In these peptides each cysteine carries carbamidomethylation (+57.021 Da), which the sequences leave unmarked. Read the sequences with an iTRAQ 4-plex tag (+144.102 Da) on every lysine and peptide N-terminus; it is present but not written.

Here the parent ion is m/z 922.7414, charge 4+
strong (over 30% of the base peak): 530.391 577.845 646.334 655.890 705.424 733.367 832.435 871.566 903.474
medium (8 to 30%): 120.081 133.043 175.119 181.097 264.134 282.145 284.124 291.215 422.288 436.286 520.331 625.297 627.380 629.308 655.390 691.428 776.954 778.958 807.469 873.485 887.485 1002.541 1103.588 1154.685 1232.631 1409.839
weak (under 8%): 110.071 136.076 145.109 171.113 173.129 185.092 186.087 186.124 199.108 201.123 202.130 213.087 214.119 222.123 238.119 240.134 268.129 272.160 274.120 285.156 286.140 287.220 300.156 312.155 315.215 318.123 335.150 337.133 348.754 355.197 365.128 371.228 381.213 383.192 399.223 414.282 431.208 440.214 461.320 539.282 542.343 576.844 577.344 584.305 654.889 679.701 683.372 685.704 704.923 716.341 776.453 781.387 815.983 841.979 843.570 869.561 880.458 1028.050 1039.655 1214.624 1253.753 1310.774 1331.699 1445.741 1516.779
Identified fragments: 175.119 is y1 +R, 335.150 is y2 +C, 646.334 is y5 +PTI, 733.367 is y6 +S, 832.435 is y7 +V, 903.474 is y8 +A, 1002.541 is y9 +V, 1103.588 is y10 +T, 1232.631 is y11 +E, 1331.699 is y12 +V, 1445.741 is y13 +N, 1516.779 is y14 +A, 530.391 is b2 +LK, 871.566 is b5 +PPF, 436.286 is b5^2+, 1039.655 is b7 +PA, 520.331 is b7^2+, 1154.685 is b8 +D, 577.845 is b8^2+, 1253.753 is b9 +V, 627.380 is b9^2+, 1310.774 is b10 +G, 655.890 is b10^2+, 1409.839 is b11 +V, 705.424 is b11^2+, 778.958 is b12^2+ +F, 807.469 is b13^2+ +G, 887.485 is b14^2+ +C, 318.123 is y2-17, 431.208 is y3-17, 629.308 is y5-17, 716.341 is y6-17, 1214.624 is y11-18, 1028.050 is b17-18^2+, 843.570 is a5, 171.113 is internal-VA, 173.129 is internal-TV-28, 181.097 is internal-PT-18, 185.092 is internal-SP, 186.087 is internal-AN, 186.124 is internal-NV-28, 199.108 is internal-PT, 201.123 is internal-TV, 214.119 is internal-NV, 272.160 is internal-TVA, 274.120 is internal-IC, 282.145 is internal-PTT-18, 284.124 is internal-PAD, 285.156 is internal-VAN, 286.140 is internal-ADV, 300.156 is internal-PTT, 355.197 is internal-AVSP, 365.128 is internal-FGC, 371.228 is internal-TVAV, 383.192 is internal-PADV, 399.223 is internal-PTTV, 440.214 is internal-PADVG, 539.282 is internal-PADVGV, 584.305 is internal-PTTVAN, 625.297 is internal-PPFPAD, 120.081 is imm. F, 133.043 is imm. C(cam), 145.109 is whole tag
Best candidate: LKPPFPADVGVFGCPTTVANVETVAVSPTICR
P(correct): 99%
Not ruled out: none close
Modifications: only the fixed ones | Calculated mass: 3686.9408 Da | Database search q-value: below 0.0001 | Source protein: NADH dehydrogenase [ubiquinone] flavoprotein 1, mitochondrial (Ndufv1, Q91YT0) | Position in protein: 225-256 | Taxon: Mus musculus | Measured neutral mass: 3686.936 Da

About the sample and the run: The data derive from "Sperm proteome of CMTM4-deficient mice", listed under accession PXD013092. Organism of origin: Mus musculus. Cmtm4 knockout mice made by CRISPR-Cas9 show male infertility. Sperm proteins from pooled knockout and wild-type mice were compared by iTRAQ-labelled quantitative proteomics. Experimental condition: material: sperm; itraq mix: Cmtm4 knockout and wild type. Proteolytic enzyme: trypsin. The mass spectrometer used for acquisition was Q Exactive.